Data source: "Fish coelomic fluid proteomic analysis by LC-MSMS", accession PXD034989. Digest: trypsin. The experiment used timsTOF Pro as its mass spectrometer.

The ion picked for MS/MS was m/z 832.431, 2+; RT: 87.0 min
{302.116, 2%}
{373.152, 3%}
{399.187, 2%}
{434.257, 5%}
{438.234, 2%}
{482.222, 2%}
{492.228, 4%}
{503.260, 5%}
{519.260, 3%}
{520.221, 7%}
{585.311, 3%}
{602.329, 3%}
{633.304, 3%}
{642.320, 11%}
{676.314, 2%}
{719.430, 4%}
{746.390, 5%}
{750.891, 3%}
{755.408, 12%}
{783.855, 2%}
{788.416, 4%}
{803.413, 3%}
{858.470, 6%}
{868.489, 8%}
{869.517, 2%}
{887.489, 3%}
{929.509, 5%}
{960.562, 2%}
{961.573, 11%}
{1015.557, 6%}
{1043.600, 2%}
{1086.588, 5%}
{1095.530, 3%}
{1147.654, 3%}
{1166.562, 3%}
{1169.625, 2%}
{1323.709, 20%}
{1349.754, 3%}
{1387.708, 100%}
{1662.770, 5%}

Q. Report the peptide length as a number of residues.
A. 14 residues in total.

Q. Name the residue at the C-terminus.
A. K, lysine.

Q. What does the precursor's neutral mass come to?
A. Computed: 1662.847 Da. Method: (m/z − 1.00728) × 2.

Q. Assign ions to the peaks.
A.
438.234,y3
585.311,y4
642.320,y5
755.408,y6
868.489,y7
1015.557,y8
1086.588,y9
1387.708,y12
750.891,y13++
1169.625,y10-CH4SO
1323.709,y12-CH4SO
302.116,int PGM[Oxidation]
373.152,int PGM[Oxidation]A
520.221,int PGM[Oxidation]AF
633.304,int PGM[Oxidation]AFL

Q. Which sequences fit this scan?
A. YIPGM[Oxidation]AFLLGFYQK
Match confidence: 99%
Alternative assignments: none

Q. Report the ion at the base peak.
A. m/z 1387.708 = y12; the last 12 residues (PGMAFLLGFYQK), charge 1+.

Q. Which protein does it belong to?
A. Vitellogenin 3, phosvitinless (vtg3, A0A8C7M1J7, Oncorhynchus mykiss), residues 1204 to 1217; the same sequence is also encoded elsewhere (other genes: 3).